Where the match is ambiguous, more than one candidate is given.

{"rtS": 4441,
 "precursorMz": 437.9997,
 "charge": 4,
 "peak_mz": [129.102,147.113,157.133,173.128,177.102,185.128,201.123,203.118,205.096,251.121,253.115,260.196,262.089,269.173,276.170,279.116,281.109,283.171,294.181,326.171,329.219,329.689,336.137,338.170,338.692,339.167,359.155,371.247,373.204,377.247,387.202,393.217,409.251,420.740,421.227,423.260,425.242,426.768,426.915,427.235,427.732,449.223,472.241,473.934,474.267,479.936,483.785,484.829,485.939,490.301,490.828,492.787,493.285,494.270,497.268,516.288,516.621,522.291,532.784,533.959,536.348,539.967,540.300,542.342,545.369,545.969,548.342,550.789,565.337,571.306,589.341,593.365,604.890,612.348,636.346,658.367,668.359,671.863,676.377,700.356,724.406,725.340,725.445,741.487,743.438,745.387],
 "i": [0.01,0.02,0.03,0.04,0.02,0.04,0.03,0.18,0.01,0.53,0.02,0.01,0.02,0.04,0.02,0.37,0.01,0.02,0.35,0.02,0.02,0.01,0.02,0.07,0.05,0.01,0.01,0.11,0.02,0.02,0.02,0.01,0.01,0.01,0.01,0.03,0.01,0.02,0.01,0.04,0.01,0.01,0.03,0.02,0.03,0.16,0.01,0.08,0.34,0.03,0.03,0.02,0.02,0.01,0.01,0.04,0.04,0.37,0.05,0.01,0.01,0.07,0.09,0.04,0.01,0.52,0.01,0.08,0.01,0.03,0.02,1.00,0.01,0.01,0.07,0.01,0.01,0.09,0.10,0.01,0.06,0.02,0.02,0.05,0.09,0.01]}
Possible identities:
  IATKGTLAEVLDKDFK | 99%
PTMs: none | Theoretical neutral mass: 1747.9720 Da | Matched intensity: 30% | Neutral mass: 1747.970 Da | Order not shown by the fragments: T3-K4, G5-T6, E9-V10, L11-D14
Matched peaks:
545.969	y15³⁺
522.291	y14³⁺
294.181	y2
485.939	b14³⁺
532.784	y9²⁺
185.128	b2
157.133	a2
472.241	internal-LDKD
147.113	y1
276.170	y2-H2O
493.285	b10²⁺ iso1
492.787	b10²⁺
668.359	y12²⁺
497.268	y8²⁺
483.785	b10-H2O²⁺
129.102	y1-H2O
393.217	y10³⁺
359.155	internal-DKD

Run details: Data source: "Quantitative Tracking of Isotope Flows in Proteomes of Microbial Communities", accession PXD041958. Experimental condition: organism: acid mine drainage microbial community; material: biofilm; time: time point 0; setting: laboratory bioreactor, 40 °C, aerobic. The proteins were cleaved with trypsin. Mass spectrometer LTQ Orbitrap Velos, fragmentation CID.